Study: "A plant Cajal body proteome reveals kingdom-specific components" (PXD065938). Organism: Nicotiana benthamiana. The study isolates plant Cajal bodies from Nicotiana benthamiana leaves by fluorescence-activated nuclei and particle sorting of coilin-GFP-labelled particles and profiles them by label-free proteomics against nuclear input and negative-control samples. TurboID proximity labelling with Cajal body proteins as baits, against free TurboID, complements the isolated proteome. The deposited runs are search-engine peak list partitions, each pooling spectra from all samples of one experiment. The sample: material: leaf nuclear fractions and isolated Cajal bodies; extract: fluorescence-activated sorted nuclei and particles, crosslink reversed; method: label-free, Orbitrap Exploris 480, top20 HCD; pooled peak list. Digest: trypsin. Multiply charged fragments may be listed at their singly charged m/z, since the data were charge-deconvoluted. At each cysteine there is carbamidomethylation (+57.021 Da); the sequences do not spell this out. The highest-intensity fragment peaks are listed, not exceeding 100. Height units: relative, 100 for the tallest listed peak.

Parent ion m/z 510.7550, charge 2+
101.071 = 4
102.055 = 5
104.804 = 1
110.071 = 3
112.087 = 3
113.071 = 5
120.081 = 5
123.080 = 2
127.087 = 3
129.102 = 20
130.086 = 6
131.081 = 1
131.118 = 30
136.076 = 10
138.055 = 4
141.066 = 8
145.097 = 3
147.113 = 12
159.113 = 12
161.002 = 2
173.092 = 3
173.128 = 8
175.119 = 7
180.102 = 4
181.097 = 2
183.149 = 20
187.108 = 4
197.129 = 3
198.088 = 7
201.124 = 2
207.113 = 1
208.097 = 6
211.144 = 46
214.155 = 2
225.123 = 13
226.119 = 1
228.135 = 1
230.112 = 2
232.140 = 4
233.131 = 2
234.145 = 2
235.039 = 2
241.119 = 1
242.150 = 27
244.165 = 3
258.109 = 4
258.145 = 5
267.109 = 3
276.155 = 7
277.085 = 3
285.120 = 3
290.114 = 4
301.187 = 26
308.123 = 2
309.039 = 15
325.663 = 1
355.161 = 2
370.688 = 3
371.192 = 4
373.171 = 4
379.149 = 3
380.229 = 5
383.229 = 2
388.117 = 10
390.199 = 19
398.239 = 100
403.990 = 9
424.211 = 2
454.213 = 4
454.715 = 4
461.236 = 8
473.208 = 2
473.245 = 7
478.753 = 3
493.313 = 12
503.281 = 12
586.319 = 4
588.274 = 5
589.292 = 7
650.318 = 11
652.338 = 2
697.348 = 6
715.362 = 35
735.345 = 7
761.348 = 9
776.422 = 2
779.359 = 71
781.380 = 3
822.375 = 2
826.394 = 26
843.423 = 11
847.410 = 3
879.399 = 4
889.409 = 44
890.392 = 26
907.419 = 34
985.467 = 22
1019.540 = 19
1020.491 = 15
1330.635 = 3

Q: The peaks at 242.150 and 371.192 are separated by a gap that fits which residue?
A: Spacing 129.042 -> glutamate (E), residue mass 129.043.

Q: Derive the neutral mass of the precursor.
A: 1019.495 Da, calculated as (m/z − 1.00728) × 2.

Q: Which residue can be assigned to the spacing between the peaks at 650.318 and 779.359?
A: A gap of 129.041 fits glutamate (E), residue mass 129.043.

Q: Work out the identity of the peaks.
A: y1 (147.11); y2 (276.16); y3 (390.20); y4 (503.28); y5 (650.32); y5 2+ (325.66); y6 (779.36); y7 (907.42); y7 2+ (454.21); b2 (242.15); b3 (371.19); y1-H2O (129.10); y1-NH3 (130.09); y2-H2O (258.15); y3-NH3 (373.17); y5-CH4SO (586.32); y6-CH4SO (715.36); y6-H2O (761.35); y7-CH4SO (843.42); y7-H2O (889.41); y7-NH3 (890.39); b2-NH3 (225.12); a2 (214.16); p-CH4SO 2+ (478.75); imm Q (101.07); imm E (102.06); y7 2+ 13C (454.72)

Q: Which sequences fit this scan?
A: IQEM(ox)INEK
Confidence: 0.99

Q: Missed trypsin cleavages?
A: Count: 0.